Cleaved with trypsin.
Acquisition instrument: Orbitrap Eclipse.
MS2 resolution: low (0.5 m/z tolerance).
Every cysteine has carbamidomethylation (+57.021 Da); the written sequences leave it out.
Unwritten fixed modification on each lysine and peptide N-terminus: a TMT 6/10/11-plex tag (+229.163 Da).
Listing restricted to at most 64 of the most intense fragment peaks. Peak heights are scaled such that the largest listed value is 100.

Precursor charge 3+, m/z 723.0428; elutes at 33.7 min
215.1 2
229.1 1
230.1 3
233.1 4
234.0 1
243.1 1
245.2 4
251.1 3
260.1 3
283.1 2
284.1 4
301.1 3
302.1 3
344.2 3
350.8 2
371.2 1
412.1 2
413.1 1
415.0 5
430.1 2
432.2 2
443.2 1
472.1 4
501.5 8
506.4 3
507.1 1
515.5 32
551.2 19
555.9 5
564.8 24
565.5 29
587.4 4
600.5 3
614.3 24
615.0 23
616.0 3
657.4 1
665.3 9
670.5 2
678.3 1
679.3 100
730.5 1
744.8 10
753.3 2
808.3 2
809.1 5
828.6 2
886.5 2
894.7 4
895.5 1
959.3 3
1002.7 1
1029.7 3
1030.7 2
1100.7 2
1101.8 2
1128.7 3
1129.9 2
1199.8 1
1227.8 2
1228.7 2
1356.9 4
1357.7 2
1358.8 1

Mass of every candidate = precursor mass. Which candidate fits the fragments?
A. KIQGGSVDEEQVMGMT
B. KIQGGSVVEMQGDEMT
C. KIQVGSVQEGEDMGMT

Candidate B, KIQGGSVVEMQGDEMT. Counting the matched b and y ions gives 12 for A, 19 for B and 6 for C.

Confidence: very high, 99%
Ion assignments:
233.1 y2-18
251.1 y2
415.0 b3^2
472.1 b5^2
515.5 b6^2
564.8 b7^2
587.4 b1
614.3 b8^2
679.3 b9^2
744.8 b10^2
828.6 b3
894.7 b13^2
959.3 b14^2
1029.7 b6
1030.7 b6 13C
1128.7 b7
1227.8 b8
1228.7 b8 13C
1356.9 b9
1357.7 b9 13C